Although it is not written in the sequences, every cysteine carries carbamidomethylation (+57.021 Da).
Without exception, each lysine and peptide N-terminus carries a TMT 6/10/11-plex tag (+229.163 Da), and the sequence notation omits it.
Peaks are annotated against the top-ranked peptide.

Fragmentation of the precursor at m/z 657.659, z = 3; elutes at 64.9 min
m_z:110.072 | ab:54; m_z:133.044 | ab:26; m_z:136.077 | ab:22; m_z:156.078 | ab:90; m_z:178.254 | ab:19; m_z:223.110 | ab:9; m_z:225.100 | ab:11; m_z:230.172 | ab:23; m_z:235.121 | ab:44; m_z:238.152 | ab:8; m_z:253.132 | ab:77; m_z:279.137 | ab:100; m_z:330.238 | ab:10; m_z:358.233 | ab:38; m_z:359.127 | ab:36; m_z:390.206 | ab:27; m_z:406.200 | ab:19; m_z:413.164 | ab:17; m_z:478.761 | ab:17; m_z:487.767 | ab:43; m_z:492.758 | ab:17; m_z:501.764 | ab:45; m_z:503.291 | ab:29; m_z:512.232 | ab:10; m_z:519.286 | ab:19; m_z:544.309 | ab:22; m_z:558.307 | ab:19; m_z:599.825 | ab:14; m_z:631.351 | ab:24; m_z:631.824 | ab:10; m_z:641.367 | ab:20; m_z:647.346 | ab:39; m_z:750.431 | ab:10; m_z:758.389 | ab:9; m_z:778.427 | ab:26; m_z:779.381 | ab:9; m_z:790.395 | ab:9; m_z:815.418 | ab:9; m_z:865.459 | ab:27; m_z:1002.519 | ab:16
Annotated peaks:
279.137 y2 +PY
358.233 b1 +Q
641.367 b3 +PW
778.427 b4 +H
865.459 b5 +S
1002.519 b6 +H
501.764 b6^2
558.307 b7^2 +I
631.824 b8^2 +M[Oxidation]
492.758 b6-18^2
330.238 a1
750.431 a4
110.072 immonium H
136.077 immonium Y
230.172 intact tag
Proposed peptides:
#1 QPWHSHIM[Oxidation]TTNNPY | confident
Formula: C85[13C]4H128N23[15N]O25S
Calculated mass: 1969.9308 Da
Explained intensity: 41%
Backbone bonds with an ion: 8 of 13
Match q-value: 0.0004
Species: Desulfitobacterium hafniense
Order taken from the database: P2-W3, T9-N12, P13-Y14

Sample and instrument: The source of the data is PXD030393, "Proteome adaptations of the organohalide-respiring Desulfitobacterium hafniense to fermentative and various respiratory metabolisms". This sample is of Desulfitobacterium hafniense DCB-2 origin. Conditions of this sample: strain: DCB-2; material: cells; extract: OFF-Gel peptide fraction; fraction: 10. Enzymatic digestion was performed using trypsin. Fragmentation by HCD; spectra measured on Orbitrap Fusion Lumos.